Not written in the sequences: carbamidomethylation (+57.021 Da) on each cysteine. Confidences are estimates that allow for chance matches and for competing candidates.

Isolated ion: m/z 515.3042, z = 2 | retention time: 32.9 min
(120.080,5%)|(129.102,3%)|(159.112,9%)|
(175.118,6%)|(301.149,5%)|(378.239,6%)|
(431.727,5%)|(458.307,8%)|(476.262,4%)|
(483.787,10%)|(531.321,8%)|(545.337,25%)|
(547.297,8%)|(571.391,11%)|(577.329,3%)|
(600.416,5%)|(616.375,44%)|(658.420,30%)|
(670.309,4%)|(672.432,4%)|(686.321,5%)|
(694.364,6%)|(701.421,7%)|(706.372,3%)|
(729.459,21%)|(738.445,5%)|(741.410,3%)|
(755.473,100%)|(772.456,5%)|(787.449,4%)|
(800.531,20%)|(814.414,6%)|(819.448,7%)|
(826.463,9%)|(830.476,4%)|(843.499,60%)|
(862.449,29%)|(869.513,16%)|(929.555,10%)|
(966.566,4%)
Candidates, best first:
  SVNLASLVAR (0.99)
Monoisotopic mass: 1028.5978 Da; Precursor error: -3.9 ppm; Explained intensity: 34%; Cleavages seen: 6 of 9; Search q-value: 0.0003; Precursor neutral mass: 1028.594 Da; Order taken from the database: S1-V2, L7-A9
Annotated peaks:
mz,ion
159.112,a2
175.118,y1
301.149,b3
458.307,y4
545.337,y5
616.375,y6
729.459,y7
843.499,y8

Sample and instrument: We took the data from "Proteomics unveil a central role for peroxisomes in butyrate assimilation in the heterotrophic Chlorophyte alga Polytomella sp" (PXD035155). The sample was sourced from Polytomella sp. SAG 198.80. The sample: strain: SAG 198.80; material: cells; medium: HAP medium with acetate (1 gC/L); time: exponential growth phase. Protease for the digest: trypsin. Mass spectrometer used: Q Exactive HF.